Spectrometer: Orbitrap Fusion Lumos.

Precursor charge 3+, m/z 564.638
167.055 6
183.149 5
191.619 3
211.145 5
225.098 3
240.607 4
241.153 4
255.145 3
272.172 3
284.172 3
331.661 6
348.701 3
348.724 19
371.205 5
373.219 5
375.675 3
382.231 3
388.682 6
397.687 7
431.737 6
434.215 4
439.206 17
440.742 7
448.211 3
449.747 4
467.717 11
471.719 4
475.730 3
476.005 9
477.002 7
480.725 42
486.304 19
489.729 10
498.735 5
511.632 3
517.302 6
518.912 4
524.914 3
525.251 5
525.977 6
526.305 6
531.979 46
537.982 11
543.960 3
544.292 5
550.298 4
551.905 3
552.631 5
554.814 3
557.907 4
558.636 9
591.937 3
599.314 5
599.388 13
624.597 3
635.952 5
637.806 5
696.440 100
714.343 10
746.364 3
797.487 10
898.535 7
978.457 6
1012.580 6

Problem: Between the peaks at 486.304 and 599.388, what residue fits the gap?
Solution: The gap is 113.084, which matches leucine or isoleucine (L/I), residue mass 113.084.

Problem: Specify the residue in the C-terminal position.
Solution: R, that is, arginine.

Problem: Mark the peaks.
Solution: {"272.172": "y2", "373.219": "y3", "486.304": "y4", "599.388": "y5", "696.440": "y6", "348.724": "y6^2+", "797.487": "y7", "898.535": "y8", "1012.580": "y9", "240.607": "b3^2+", "397.687": "b6^2+", "448.211": "b7^2+", "498.735": "b8^2+", "255.145": "y2-NH3", "382.231": "b3-H3PO4", "191.619": "b3-H3PO4^2+", "241.153": "b4-H3PO4^2+", "331.661": "b5-H2O^2+", "348.701": "b6-H3PO4^2+", "388.682": "b6-H2O^2+", "439.206": "b7-H2O^2+", "978.457": "b8-H2O", "449.747": "b8-H3PO4^2+", "489.729": "b8-H2O^2+", "554.814": "b10-H3PO4^2+", "531.979": "parent-H3PO4^3+", "558.636": "parent-H2O^3+", "183.149": "int PL-CO", "211.145": "int PL"}

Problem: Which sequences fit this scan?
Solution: RRS(+79.97)VTNTTPLLTPR [98%]

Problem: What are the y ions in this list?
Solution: y2, y3, y4, y5, y6, y7, y8 and y9.